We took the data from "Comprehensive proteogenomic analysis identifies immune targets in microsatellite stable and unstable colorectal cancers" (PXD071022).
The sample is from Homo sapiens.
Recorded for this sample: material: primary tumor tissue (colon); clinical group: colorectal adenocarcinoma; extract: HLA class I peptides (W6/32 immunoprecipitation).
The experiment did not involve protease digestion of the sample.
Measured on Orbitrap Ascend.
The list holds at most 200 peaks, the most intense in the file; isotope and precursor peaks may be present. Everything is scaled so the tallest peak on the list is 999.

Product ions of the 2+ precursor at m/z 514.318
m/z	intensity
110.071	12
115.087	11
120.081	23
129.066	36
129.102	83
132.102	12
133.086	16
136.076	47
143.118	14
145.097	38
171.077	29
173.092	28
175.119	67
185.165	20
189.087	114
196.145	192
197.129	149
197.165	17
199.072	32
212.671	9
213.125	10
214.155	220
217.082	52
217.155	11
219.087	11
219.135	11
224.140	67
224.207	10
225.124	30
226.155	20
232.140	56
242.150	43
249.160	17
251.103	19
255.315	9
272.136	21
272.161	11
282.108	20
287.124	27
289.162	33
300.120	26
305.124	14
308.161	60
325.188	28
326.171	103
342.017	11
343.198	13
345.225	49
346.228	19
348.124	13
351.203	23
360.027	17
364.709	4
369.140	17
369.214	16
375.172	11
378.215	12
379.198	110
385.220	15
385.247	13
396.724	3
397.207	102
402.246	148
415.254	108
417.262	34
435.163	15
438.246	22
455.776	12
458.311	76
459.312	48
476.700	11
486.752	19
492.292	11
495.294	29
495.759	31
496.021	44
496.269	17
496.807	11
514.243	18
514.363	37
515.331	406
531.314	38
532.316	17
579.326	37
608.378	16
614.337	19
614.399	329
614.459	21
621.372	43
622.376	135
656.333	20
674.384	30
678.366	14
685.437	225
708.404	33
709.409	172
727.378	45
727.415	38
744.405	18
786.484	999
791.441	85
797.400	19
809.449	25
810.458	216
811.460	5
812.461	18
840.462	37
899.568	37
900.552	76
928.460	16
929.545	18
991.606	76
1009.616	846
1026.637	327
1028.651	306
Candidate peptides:
#1 QITAVILNR (confidence 50%)
#2 QITAVIINR (confidence 50%)
Assignments (best match):
mz,ion
175.119,y1
289.162,y2
402.246,y3
614.399,y5
685.437,y6
786.484,y7
899.568,y8
242.150,b2
343.198,b3
272.136,y2-NH3
385.220,y3-NH3
224.140,b2-H2O
225.124,b2-NH3
325.188,b3-H2O
326.171,b3-NH3
397.207,b4-NH3
495.294,b5-H2O
608.378,b6-H2O
214.155,a2
272.161,int(TAV)
385.247,int(ITAV)
Apparently also in the isolation window: DTTSYLIGR [z=2] - b2 217.082, y2 232.140, y3 345.225, y4 458.311, y5 621.372, y6 708.404, y7 809.449